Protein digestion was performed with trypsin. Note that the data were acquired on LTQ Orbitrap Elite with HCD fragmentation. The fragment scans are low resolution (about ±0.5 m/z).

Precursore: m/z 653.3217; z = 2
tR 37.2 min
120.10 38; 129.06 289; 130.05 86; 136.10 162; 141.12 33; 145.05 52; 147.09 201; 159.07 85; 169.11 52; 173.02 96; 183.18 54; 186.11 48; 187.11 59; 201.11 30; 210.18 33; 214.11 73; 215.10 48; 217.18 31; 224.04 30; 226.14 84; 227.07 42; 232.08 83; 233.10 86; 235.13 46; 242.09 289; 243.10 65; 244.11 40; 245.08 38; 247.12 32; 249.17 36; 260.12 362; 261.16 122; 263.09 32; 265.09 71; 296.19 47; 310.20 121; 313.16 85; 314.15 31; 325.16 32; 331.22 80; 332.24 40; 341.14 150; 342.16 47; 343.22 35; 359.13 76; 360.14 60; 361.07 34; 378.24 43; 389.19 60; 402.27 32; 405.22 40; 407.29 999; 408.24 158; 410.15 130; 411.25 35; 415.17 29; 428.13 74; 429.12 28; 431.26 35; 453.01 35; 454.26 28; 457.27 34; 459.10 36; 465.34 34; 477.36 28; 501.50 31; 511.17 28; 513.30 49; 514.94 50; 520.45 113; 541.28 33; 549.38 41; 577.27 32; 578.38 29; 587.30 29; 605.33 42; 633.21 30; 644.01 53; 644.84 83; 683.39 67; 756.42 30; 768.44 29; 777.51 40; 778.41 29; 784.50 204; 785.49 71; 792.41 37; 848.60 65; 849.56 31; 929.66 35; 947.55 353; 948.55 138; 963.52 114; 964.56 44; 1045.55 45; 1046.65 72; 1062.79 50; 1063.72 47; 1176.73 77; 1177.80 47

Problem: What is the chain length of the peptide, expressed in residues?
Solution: Peptide length = 11 residues.

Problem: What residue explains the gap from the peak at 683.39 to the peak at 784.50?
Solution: A gap of 101.11 fits threonine (T), residue mass 101.05.

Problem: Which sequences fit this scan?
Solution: DGSVYTYIPYK, probability 99%

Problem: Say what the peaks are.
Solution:
129.06 y1-H2O
136.10 immonium Y
145.05 a2
147.09 y1
173.02 b2
232.08 a3
242.09 b3-H2O
260.12 b3
310.20 y2
331.22 a4
341.14 b4-H2O
359.13 b4
407.29 y3
408.24 y3 13C
520.45 y4
605.33 b6-H2O
683.39 y5
768.44 b7-H2O
784.50 y6
785.49 y6 13C
947.55 y7
948.55 y7 13C
1046.65 y8

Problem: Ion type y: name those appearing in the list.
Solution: y1, y2, y3, y4, y5, y6, y7 and y8.